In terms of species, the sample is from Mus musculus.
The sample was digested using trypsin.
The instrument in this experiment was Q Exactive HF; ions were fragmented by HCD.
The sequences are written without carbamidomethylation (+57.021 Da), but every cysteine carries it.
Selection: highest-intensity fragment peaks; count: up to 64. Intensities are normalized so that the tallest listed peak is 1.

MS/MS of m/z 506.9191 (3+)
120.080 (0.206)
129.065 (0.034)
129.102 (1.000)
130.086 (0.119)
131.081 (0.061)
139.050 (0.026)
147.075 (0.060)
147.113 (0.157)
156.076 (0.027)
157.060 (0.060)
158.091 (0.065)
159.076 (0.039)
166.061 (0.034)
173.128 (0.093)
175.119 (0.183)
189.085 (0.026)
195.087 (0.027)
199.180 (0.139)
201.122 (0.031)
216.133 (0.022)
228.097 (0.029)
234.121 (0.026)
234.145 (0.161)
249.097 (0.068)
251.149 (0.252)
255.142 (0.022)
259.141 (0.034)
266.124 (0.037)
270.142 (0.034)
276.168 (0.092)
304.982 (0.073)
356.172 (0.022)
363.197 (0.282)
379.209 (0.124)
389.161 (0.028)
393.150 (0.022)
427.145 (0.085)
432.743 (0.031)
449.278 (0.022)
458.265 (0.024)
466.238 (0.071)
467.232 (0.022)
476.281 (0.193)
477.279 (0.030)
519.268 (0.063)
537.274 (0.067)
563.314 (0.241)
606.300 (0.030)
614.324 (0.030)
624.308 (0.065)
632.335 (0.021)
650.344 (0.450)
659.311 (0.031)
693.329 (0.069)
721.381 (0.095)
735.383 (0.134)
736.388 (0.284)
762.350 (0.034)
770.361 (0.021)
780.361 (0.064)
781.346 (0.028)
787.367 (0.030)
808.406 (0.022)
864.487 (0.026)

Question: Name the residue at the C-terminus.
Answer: Arginine (R).

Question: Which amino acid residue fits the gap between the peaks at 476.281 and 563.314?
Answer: The gap is 87.033, which matches serine (S), residue mass 87.032.

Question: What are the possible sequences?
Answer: LHQSASSSASSLSTR
Reliability: very strong

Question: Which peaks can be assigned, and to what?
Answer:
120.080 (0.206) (?)
129.065 (0.034) (?)
129.102 (1.000) (?)
130.086 (0.119) (?)
131.081 (0.061) (internal SA-CO)
139.050 (0.026) (?)
147.075 (0.060) (?)
147.113 (0.157) (?)
156.076 (0.027) (?)
157.060 (0.060) (?)
158.091 (0.065) (y1-NH3)
159.076 (0.039) (internal SA)
166.061 (0.034) (?)
173.128 (0.093) (internal SL-CO)
175.119 (0.183) (y1)
189.085 (0.026) (internal ST)
195.087 (0.027) (?)
199.180 (0.139) (?)
201.122 (0.031) (internal SL)
216.133 (0.022) (?)
228.097 (0.029) (?)
234.121 (0.026) (?)
234.145 (0.161) (?)
249.097 (0.068) (?)
251.149 (0.252) (b2)
255.142 (0.022) (?)
259.141 (0.034) (y2-NH3)
266.124 (0.037) (internal HQ)
270.142 (0.034) (?)
276.168 (0.092) (y2)
304.982 (0.073) (?)
356.172 (0.022) (b7(2+))
363.197 (0.282) (y3)
379.209 (0.124) (b3)
389.161 (0.028) (?)
393.150 (0.022) (?)
427.145 (0.085) (?)
432.743 (0.031) (?)
449.278 (0.022) (?)
458.265 (0.024) (y4-H2O)
466.238 (0.071) (b4)
467.232 (0.022) (?)
476.281 (0.193) (y4)
477.279 (0.030) (?)
519.268 (0.063) (b5-H2O)
537.274 (0.067) (b5)
563.314 (0.241) (y5)
606.300 (0.030) (b6-H2O)
614.324 (0.030) (?)
624.308 (0.065) (b6)
632.335 (0.021) (y6-H2O)
650.344 (0.450) (y6)
659.311 (0.031) (?)
693.329 (0.069) (b7-H2O)
721.381 (0.095) (y7)
735.383 (0.134) (?)
736.388 (0.284) (?)
762.350 (0.034) (?)
770.361 (0.021) (?)
780.361 (0.064) (b8-H2O)
781.346 (0.028) (b8-NH3)
787.367 (0.030) (?)
808.406 (0.022) (y8)
864.487 (0.026) (?)

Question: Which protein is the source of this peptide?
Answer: Rho guanine nucleotide exchange factor 11 (Arhgef11, Q68FM7), residues 678 to 692.

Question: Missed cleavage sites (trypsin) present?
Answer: None were missed.

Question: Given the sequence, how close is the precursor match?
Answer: Error in ppm: -5.2 (calculated m/z 506.9217).